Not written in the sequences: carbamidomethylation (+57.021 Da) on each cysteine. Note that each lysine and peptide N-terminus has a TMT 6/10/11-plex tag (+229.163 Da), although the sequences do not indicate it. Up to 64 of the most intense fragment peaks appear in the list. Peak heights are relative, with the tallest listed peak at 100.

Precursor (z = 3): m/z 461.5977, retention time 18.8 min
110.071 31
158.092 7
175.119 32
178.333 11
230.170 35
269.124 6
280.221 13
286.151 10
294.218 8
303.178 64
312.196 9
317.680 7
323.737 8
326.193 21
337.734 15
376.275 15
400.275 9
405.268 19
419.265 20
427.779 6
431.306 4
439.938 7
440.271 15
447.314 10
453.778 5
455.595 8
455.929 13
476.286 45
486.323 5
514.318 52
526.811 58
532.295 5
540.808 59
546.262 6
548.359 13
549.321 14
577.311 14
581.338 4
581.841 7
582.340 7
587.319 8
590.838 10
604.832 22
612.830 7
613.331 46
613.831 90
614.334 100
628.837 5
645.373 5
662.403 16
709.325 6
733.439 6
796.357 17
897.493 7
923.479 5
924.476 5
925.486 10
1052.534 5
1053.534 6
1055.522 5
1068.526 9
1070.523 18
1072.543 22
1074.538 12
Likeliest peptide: KSYNEQR, very strong, 99%
PTMs: only the fixed ones | Molecular formula: C54[13C]8H101N15[15N]2O18 | Error: -0.5 ppm | Cleavage: one end was not made by the enzyme
Peak assignments: 158.09: y(1)-NH3 | 175.12: y(1) | 230.17: intact tag | 286.15: y(2)-NH3 | 294.22: b(1)^2 | 303.18: y(2) | 337.73: b(2)^2 | 419.27: b(3)^2 | 455.60: precursor-H2O^3 | 455.93: precursor-H2O^3 iso1 | 476.29: b(4)^2 | 532.30: b(5)-NH3^2 | 540.81: b(5)^2 | 546.26: y(4) | 604.83: b(6)^2 | 709.33: y(5) | 796.36: y(6)

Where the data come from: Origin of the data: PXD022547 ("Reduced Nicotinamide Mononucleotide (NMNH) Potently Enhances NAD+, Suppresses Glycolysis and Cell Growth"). The analysed material came from Homo sapiens. The sample: material: cultured cells. enzyme=trypsin. The measurements used Orbitrap Fusion Lumos as the mass spectrometer and HCD for fragmentation.